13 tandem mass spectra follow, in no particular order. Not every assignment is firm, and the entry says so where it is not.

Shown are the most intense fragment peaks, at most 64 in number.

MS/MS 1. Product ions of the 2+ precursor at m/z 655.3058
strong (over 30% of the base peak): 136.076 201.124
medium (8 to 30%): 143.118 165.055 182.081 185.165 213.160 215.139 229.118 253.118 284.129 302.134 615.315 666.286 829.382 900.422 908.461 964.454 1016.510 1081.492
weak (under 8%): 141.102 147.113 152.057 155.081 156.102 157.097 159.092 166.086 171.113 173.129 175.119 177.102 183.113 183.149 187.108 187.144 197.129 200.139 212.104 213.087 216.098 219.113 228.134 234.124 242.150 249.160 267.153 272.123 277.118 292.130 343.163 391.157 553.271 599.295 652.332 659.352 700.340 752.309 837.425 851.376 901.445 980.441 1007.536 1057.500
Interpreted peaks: {"136.076": "immonium Y", "182.081": "y1", "201.124": "a2", "229.118": "b2", "253.118": "y2", "666.286": "y5", "980.441": "y8", "1057.500": "b9", "1081.492": "y9"}
Likeliest peptide: DITSNIHFEAY
Estimated confidence: 99%
Modified residues: none
Molecular formula: C59H84N14O20
Calculated monoisotopic mass: 1308.5986 Da
Organism: Mus musculus

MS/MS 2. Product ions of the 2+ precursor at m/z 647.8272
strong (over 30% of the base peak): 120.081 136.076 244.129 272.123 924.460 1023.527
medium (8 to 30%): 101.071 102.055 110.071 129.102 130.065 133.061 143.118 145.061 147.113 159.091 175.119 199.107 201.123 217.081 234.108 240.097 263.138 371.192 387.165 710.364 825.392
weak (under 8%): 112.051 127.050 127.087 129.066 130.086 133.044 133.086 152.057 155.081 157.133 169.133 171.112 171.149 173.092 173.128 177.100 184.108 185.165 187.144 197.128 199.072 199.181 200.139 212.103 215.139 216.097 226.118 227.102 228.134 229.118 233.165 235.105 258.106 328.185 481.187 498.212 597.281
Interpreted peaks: {"133.044": "immonium C(cam)", "136.076": "immonium Y", "145.061": "a1", "175.119": "y1", "201.123": "int DL-CO", "229.118": "int DL", "244.129": "a2", "272.123": "b2", "328.185": "int VDL", "371.192": "b3", "481.187": "y3-NH3", "498.212": "y3", "597.281": "y4", "710.364": "y5", "825.392": "y6", "924.460": "y7", "1023.527": "y8"}
Likeliest peptide: (cam)-DVVVDLVC(cam)YR
Estimated confidence: 50%
Not ruled out: D(cam)VVVDLVC(cam)YR (15%)

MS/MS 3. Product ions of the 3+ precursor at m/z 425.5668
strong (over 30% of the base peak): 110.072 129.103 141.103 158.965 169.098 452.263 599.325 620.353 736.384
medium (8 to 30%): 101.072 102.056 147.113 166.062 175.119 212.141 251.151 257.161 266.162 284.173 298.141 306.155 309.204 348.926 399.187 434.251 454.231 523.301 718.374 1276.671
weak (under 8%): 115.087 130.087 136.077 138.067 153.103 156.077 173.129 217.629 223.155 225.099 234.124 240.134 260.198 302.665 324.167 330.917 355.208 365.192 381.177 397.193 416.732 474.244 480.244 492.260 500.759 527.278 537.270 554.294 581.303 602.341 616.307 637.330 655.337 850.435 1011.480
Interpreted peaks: {"101.072": "a1", "102.056": "immonium E", "110.072": "immonium H", "129.103": "y1-H2O", "130.087": "y1-NH3", "147.113": "y1", "169.098": "b3-NH3²⁺", "240.134": "b2-NH3", "257.161": "b2", "266.162": "y2-H2O", "284.173": "y2", "298.141": "int PAE", "306.155": "int PAH", "355.208": "y3", "399.187": "int PAET", "434.251": "y4-H2O", "452.263": "y4", "474.244": "int PAPAH", "523.301": "y5", "537.270": "b5-NH3", "554.294": "b5", "620.353": "y6", "637.330": "b6-H2O", "655.337": "b6", "850.435": "y8"}
Likeliest peptide: (cam)-AKPAETPAPAHK
Estimated confidence: 55%
Not ruled out: AK(cam)PAETPAPAHK (15%)

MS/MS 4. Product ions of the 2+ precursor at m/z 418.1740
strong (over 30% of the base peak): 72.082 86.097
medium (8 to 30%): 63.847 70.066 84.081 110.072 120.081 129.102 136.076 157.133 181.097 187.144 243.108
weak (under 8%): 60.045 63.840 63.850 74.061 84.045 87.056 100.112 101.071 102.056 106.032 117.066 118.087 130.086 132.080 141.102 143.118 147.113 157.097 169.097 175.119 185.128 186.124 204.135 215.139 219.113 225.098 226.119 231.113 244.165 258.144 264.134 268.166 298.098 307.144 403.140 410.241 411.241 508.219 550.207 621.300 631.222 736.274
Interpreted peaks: {"60.045": "immonium S", "72.082": "immonium V", "84.045": "immonium E-H2O", "102.056": "immonium E", "110.072": "immonium H", "120.081": "immonium F", "129.102": "a2", "157.097": "b2", "225.098": "y2-H2O", "243.108": "y2", "258.144": "a3", "298.098": "int C(cam)H", "403.140": "y3", "550.207": "y4", "736.274": "y6"}
Likeliest peptide: VGEFC(cam)HS
Estimated confidence: 80%

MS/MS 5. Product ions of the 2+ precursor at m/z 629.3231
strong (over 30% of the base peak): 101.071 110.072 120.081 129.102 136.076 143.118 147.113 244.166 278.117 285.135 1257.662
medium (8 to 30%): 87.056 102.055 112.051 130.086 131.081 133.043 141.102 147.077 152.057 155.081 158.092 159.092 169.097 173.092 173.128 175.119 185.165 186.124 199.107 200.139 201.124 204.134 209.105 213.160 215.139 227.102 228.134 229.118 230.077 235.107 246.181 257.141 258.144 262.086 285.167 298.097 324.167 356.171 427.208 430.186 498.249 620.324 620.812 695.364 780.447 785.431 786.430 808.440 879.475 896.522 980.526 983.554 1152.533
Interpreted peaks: {"101.071": "a1", "133.043": "immonium C(cam)", "278.117": "y2", "285.167": "b2", "620.812": "p-NH3²⁺", "695.364": "b6", "780.447": "a7", "808.440": "b7", "879.475": "b8", "980.526": "b9"}
Likeliest peptide: QRPGQQIATC(cam)V
Estimated confidence: 60%

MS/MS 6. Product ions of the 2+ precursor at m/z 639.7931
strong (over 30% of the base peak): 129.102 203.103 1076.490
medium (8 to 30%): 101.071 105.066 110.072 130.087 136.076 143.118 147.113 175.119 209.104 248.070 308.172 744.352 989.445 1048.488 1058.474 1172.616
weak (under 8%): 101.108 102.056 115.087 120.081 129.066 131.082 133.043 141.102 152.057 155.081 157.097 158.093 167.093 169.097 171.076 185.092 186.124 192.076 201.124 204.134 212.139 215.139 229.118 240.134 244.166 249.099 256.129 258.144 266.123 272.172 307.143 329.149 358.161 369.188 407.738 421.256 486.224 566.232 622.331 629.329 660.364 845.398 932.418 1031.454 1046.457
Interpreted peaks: {"102.056": "immonium E", "185.092": "y2-H2O", "203.103": "y2", "329.149": "y4-H2O", "486.224": "b9-H2O²⁺", "629.329": "b5", "744.352": "b6", "845.398": "b7", "932.418": "b8", "989.445": "b9", "1048.488": "a10", "1058.474": "b10-H2O", "1076.490": "b10"}
Likeliest peptide: RLETEDTSGSPS
Estimated confidence: 99%
Modified residues: none
Molecular formula: C50H83N15O24
Calculated monoisotopic mass: 1277.5735 Da
Organism: Mus musculus

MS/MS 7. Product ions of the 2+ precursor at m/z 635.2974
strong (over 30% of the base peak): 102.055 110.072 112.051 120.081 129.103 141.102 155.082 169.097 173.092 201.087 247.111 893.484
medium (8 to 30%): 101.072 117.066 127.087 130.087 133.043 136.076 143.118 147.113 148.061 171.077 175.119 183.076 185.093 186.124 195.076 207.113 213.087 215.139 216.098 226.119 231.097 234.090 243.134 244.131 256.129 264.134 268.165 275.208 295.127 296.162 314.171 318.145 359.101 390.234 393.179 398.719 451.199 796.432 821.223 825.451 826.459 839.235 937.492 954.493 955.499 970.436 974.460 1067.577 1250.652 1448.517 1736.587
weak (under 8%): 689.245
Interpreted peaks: {"133.043": "a1", "175.119": "y1", "234.090": "a2", "359.101": "b3-H2O", "398.719": "y7²⁺", "796.432": "y7", "893.484": "y8"}
Likeliest peptide: C(cam)TDPPVVDNPR
Estimated confidence: 40%

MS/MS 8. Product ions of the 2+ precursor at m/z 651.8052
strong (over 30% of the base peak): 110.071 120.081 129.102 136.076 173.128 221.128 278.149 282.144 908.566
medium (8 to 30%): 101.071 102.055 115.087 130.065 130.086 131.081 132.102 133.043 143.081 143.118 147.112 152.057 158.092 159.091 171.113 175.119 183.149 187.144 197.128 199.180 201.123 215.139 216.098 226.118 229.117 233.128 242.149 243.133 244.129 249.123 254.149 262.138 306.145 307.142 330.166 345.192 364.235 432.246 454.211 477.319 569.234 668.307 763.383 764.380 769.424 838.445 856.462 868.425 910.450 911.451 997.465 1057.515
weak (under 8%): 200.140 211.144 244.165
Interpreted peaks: {"102.055": "immonium E", "120.081": "immonium F", "129.102": "y1-H2O", "130.086": "y1-NH3", "131.081": "a1", "133.043": "immonium C(cam)", "147.112": "y1", "278.149": "a2", "306.145": "b2", "307.142": "y2", "330.166": "int ESL", "454.211": "y3", "569.234": "y4", "668.307": "y5", "763.383": "y6-H2O", "868.425": "y7", "997.465": "y8"}
Likeliest peptide: (cam)-TFESLVDFC(cam)K
Estimated confidence: 65%

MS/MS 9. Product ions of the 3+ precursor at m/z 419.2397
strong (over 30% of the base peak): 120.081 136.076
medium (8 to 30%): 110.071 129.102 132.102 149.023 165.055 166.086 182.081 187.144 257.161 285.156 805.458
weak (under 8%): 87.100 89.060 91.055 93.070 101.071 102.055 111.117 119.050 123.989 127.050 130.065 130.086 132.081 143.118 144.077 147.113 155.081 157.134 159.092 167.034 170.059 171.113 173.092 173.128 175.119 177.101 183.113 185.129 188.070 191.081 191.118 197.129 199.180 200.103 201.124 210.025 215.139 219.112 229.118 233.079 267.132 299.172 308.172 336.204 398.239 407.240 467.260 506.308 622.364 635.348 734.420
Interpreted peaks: {"102.055": "immonium E", "110.071": "immonium H", "120.081": "immonium F", "166.086": "y1", "267.132": "y2", "308.172": "int VHA", "336.204": "b3", "407.240": "b4", "506.308": "b5", "635.348": "b6", "734.420": "b7", "805.458": "b8"}
Likeliest peptide: VVHAVEVALATF
Estimated confidence: 99%
Modified residues: none
Molecular formula: C59H94N14O16
Calculated monoisotopic mass: 1254.6972 Da
Organism: Bos taurus

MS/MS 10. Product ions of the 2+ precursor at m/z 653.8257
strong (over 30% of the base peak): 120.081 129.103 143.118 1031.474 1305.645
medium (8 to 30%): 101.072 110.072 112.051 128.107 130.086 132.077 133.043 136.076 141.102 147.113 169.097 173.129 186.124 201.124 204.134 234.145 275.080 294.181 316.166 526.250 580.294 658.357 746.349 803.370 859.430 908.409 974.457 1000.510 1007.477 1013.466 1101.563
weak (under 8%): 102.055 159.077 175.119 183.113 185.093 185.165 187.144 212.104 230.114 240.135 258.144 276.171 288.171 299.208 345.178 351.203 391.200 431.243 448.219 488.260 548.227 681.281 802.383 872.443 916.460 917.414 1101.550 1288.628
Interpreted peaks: {"102.055": "immonium E", "110.072": "immonium H", "120.081": "immonium F", "129.103": "y1-H2O", "130.086": "y1-NH3", "147.113": "y1", "276.171": "b2", "294.181": "y2", "391.200": "b3", "488.260": "y3", "580.294": "y9²⁺", "746.349": "y5", "803.370": "y6", "916.460": "y7", "1013.466": "b8", "1031.474": "y8"}
Likeliest peptide: FKDLGEEH(cam)FK
Estimated confidence: 20%
Not ruled out: FKDLGEE(cam)HFK (15%); FKDLGE(cam)EHFK (15%); FK(cam)DLGEEHFK (10%)

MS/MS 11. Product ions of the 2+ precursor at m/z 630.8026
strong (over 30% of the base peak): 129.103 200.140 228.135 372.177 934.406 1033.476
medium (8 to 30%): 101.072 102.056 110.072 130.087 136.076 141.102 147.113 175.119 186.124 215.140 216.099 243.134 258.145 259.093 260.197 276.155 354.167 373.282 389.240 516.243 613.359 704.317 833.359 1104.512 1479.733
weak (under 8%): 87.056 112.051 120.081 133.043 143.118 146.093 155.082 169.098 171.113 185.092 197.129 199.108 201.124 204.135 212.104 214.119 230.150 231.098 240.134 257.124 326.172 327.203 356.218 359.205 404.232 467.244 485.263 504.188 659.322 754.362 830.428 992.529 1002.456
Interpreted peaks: {"101.072": "immonium Q", "102.056": "immonium E", "129.103": "a1", "133.043": "immonium C(cam)", "143.118": "int AV-CO", "171.113": "int AV", "175.119": "y1", "185.092": "int PS", "200.140": "a2", "201.124": "int VT", "228.135": "b2", "231.098": "int TE", "327.203": "b3", "359.205": "y3", "704.317": "y6", "833.359": "y7", "934.406": "y8", "1033.476": "y9", "1104.512": "y10"}
Likeliest peptide: (cam)-VAVTEGC(cam)QPSR
Estimated confidence: 80%

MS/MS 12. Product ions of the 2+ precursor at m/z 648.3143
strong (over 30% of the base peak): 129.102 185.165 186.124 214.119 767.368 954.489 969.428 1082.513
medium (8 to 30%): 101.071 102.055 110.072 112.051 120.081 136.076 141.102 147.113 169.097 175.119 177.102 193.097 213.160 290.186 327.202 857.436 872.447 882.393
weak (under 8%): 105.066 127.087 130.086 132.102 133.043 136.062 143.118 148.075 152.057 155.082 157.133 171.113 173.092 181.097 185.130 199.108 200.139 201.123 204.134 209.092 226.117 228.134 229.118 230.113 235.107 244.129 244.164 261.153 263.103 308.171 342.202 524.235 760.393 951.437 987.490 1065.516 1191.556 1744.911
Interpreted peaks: {"136.076": "immonium Y", "186.124": "a2", "214.119": "b2", "327.202": "b3", "524.235": "y5", "767.368": "y7", "882.393": "y8", "969.428": "y9", "1082.513": "y10"}
Likeliest peptide: NVLSDSRPASYS
Estimated confidence: 60%

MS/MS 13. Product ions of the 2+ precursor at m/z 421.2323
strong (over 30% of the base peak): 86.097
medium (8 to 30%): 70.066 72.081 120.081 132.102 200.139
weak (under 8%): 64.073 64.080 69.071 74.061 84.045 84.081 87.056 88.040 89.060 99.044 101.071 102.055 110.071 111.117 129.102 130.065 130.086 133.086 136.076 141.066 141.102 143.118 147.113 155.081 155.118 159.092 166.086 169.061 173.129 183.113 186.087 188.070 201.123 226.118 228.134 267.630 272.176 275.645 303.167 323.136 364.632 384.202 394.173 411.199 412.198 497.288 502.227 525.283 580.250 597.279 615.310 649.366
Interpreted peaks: {"70.066": "immonium P", "86.097": "immonium L/I", "87.056": "immonium N", "132.102": "y1", "155.081": "int PG", "159.092": "immonium W", "169.061": "b2-NH3", "186.087": "b2", "226.118": "int PGA", "323.136": "b4-NH3", "394.173": "b5-NH3", "411.199": "b5", "412.198": "int PGAW", "525.283": "int PGAWI", "580.250": "b6-NH3", "597.279": "b6"}
Likeliest peptide: ANPGAWIL
Estimated confidence: 95%
Modified residues: none
Molecular formula: C40H60N10O10
Calculated monoisotopic mass: 840.4494 Da

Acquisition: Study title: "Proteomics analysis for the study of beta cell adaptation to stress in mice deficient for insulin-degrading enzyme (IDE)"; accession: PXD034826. Organism: Mus musculus. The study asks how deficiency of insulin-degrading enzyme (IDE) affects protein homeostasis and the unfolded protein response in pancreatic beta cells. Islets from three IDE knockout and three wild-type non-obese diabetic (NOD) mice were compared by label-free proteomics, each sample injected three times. Proteolysis: trypsin. MS/MS acquired on timsTOF. Fragment peaks have been charge-reduced to 1+ wherever their charge could be determined.